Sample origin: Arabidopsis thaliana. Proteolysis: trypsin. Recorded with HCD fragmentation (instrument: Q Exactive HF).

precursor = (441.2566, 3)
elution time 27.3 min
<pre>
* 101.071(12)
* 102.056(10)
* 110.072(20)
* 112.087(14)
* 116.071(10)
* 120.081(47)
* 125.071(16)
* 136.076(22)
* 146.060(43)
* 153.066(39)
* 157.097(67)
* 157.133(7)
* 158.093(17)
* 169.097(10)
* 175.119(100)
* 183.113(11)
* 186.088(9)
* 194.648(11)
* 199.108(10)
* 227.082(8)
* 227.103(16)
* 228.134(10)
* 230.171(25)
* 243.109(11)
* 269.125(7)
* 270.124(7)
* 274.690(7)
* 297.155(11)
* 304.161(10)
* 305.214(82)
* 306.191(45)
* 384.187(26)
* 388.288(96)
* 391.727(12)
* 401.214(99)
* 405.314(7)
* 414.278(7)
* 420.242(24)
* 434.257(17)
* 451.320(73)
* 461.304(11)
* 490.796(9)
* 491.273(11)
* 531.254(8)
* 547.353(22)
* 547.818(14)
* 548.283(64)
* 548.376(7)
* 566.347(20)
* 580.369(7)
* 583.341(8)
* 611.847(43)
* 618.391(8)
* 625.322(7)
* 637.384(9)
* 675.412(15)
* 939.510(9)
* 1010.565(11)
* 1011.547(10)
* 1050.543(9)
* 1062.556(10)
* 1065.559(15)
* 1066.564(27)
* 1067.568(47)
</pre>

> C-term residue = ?
R, arginine.

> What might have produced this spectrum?
  VGANK(tmtpro)FPER [99%]

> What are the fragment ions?
102.056 = imm. E, 112.087 = imm. R-17, 120.081 = imm. F, 157.097 = b2, 158.093 = y1-17, 175.119 = y1, 228.134 = b3, 243.109 = int. GAN, 304.161 = y2, 305.214 = tag ion, 384.187 = y3-17, 401.214 = y3, 490.796 = y5^2, 531.254 = y4-17, 547.818 = y6^2, 548.283 = y4, 583.341 = y7^2, 611.847 = y8^2, 618.391 = int. ANK(tmtpro), 675.412 = int. GANK(tmtpro)

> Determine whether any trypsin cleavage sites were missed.
No cut occurred after K5, so the count is 1.